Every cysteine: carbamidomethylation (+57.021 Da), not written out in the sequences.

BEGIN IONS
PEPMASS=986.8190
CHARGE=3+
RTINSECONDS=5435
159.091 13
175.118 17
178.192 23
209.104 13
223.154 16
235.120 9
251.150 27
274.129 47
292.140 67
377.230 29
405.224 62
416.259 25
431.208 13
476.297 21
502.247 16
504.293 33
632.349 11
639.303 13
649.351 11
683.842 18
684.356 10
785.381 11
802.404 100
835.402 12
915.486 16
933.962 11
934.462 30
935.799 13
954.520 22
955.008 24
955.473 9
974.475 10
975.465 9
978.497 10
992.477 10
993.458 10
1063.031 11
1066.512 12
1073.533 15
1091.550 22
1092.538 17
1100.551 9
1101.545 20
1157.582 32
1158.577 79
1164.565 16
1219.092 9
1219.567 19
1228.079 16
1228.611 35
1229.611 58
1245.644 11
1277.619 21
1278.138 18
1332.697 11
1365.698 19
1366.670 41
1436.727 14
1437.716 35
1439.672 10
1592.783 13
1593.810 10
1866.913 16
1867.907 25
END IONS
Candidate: GPHLVQSDGTVPFWAHAGN(deam)AIPSSDQIR
Estimated confidence: 0.90
PTMs: deamidation on N19 | Mass error: -2.3 ppm | Explained intensity: 73% | Backbone bonds with an ion: 16 of 27 | Protein match: Protein ERGIC-53 (LMAN1, P49257) | Taxon: Homo sapiens | Observed mass: 2957.435 Da
Annotated peaks: 159.091 -> imm W, 175.118 -> y1, 209.104 -> internal AH, 223.154 -> internal HL-CO, 235.120 -> internal PH, 251.150 -> internal HL, 274.129 -> b3-H2O, 292.140 -> b3, 377.230 -> a4, 405.224 -> b4, 416.259 -> y3, 431.208 -> internal PFW, 476.297 -> a5, 502.247 -> internal PFWA, 504.293 -> b5, 632.349 -> b6, 639.303 -> internal PFWAH, 683.842 -> y13++, 785.381 -> y7-NH3, 802.404 -> y7, 915.486 -> y8, 934.462 -> y17++, 974.475 -> b10-H2O, 975.465 -> b10-NH3, 992.477 -> b10, 1063.031 -> y20++, 1073.533 -> b11-H2O, 1091.550 -> b11, 1101.545 -> y10, 1158.577 -> y11, 1219.092 -> y23-H2O++, 1219.567 -> y23-NH3++, 1228.079 -> y23++, 1229.611 -> y12, 1277.619 -> y24++, 1366.670 -> y13, 1437.716 -> y14, 1592.783 -> b15, 1867.907 -> y17

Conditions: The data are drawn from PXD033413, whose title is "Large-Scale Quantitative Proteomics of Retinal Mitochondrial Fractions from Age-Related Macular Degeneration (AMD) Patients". The sample comes from Homo sapiens. Sample details: material: retinal pigment epithelium, organelle-enriched fraction; clinical group: no AMD (Minnesota Grading System stage 1). The proteins were cleaved with trypsin. The experiment used Orbitrap Fusion Lumos as its mass spectrometer.